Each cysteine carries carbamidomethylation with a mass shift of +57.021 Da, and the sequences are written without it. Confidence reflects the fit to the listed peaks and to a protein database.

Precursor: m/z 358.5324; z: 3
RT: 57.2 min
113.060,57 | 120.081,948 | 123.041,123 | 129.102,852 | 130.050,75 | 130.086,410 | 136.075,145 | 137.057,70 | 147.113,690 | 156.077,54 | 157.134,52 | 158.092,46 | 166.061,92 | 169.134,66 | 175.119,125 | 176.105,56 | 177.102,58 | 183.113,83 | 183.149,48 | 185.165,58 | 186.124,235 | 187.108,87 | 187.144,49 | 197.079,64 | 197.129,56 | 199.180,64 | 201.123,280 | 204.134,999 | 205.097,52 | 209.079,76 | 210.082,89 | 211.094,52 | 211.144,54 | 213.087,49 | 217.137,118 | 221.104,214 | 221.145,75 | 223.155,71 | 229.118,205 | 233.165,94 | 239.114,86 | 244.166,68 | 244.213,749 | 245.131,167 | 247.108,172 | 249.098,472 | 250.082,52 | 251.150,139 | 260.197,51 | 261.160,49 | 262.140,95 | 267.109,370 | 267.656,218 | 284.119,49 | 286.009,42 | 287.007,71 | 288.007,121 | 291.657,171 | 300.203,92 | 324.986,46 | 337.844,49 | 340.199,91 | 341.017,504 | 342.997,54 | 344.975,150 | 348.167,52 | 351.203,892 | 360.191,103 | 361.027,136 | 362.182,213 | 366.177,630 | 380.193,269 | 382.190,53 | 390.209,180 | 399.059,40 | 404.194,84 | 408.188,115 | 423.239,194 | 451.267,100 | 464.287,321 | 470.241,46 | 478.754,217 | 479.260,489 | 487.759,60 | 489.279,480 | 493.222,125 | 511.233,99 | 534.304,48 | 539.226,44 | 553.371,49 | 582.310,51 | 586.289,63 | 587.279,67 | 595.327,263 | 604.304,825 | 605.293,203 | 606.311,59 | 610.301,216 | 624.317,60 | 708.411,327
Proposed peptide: VEHLMIFGK [99%]
PTMs: none
Chemical formula: C50H80N12O12S
Matched intensity: 50%
From protein: Glycosyltransferase, putative (EHI_085980, C4M353)
Protein positions: 652-660
Taxon: Entamoeba histolytica
Neutral mass: 1072.575 Da
Peak identities:
120.081 → Imm-F
129.102 → y(1)-H2O
130.086 → y(1)-NH3
147.113 → y(1)
176.105 → y(3)²⁺
186.124 → y(2)-H2O
187.108 → y(2)-NH3
201.123 → a(2)
204.134 → y(2)
229.118 → b(2)
348.167 → b(3)-H2O
351.203 → y(3)
362.182 → int EHL-H2O
366.177 → b(3)
380.193 → int EHL
382.190 → int HLM
423.239 → y(7)²⁺
451.267 → a(4)
464.287 → y(4)
478.754 → y(8)-H2O²⁺
479.260 → b(4)
487.759 → y(8)²⁺
511.233 → int EHLM
582.310 → a(5)
595.327 → y(5)
610.301 → b(5)
708.411 → y(6)

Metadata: The sample was sourced from Entamoeba histolytica HM-1:IMSS. The sample: strain: HM-1:IMSS; material: trophozoites; genotype: empty vector (pEhEx-HA mock); treatment: DSP crosslinking; medium: BIS medium; extract: anti-HA co-immunoprecipitation eluate. Protease: trypsin. The spectra were recorded on Orbitrap Fusion Lumos.